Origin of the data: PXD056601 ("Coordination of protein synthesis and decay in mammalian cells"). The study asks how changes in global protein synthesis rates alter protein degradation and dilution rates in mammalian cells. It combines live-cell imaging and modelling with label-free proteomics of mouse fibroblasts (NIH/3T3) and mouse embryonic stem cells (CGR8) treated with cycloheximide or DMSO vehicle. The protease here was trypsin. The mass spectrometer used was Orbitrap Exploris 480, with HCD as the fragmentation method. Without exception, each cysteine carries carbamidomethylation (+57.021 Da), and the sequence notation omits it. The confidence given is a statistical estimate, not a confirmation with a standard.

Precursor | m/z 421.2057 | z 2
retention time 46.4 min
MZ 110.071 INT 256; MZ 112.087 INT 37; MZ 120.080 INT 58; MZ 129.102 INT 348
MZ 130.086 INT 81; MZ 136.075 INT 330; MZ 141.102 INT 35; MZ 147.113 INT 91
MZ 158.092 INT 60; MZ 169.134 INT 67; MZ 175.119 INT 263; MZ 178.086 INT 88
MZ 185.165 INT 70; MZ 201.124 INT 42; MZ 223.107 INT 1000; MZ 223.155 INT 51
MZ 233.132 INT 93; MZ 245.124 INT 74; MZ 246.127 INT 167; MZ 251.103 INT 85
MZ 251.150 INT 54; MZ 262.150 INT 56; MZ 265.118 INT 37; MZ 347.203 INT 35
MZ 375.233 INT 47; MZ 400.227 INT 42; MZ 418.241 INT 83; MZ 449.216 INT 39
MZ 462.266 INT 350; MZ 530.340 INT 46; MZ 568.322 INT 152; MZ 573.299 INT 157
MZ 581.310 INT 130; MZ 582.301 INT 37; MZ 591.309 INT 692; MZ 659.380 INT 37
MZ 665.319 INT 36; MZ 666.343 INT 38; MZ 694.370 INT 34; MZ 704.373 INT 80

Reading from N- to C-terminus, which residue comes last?
Arginine, R.

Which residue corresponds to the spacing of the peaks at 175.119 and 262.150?
The gap is 87.031, which matches serine (S), residue mass 87.032.

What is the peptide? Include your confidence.
* SYESLSR | almost certain

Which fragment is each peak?
imm(R-NH3) (112.087), imm(Y) (136.075), y1-NH3 (158.092), y1 (175.119), int SL (201.124), a2 (223.107), y2-NH3 (245.124), b2 (251.103), y2 (262.150), y3 (375.233), y4 (462.266), y5-H2O (573.299), y5 (591.309)

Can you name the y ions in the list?
y1, y2, y3, y4 and y5.

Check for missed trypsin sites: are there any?
There are none.